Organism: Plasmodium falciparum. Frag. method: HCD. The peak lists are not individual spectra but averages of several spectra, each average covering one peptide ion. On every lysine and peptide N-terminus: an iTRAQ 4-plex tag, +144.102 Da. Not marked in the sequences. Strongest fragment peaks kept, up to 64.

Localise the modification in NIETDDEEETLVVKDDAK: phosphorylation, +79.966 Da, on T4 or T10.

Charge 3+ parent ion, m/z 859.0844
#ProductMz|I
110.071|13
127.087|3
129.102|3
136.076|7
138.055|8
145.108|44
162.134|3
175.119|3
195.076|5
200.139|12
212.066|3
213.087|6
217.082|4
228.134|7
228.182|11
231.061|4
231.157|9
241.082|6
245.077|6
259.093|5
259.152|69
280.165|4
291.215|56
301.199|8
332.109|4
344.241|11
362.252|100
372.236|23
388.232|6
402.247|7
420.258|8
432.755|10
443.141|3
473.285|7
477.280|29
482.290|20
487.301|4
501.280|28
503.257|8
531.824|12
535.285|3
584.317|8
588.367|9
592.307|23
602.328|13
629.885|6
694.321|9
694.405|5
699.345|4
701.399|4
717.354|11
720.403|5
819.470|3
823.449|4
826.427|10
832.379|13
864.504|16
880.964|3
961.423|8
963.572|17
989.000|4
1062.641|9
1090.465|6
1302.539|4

Ion evidence (b4 at 602.328, b5 at 717.354 and b6 at 832.379) fits T10, not T4. Localized to T10: NIETDDEEET(ph)LVVKDDAK.

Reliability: very strong, 99%
Peak assignments: 362.252 y2, 259.152 b1, 291.215 y1, 145.108 whole tag, 477.280 y3, 501.280 b3, 372.236 b2, 592.307 y4, 482.290 y6 2+, 963.572 y6, 864.504 y5, 832.379 b6, 602.328 b4, 531.824 y7 2+, 344.241 a2, 717.354 b5, 432.755 y5 2+, 826.427 p-H3PO4 3+, 1062.641 y7, 231.157 a1, 588.367 y8 2+, 961.423 b7, 584.317 b4-H2O, 503.257 KDD internal, 473.285 a3, 388.232 KD internal, 245.077 DE internal, 629.885 y9-H3PO4 2+, 241.082 EE-H2O internal, 1090.465 b8, 259.093 EE internal, 694.405 y10-H3PO4 2+, 231.061 DD internal, 487.301 VKD internal, 823.449 y12-H3PO4 2+, 989.000 y15-H3PO4 2+, 1302.539 b10-H3PO4, 699.345 b5-H2O, 332.109 TDD internal, 217.082 TD internal, 880.964 y13-H3PO4 2+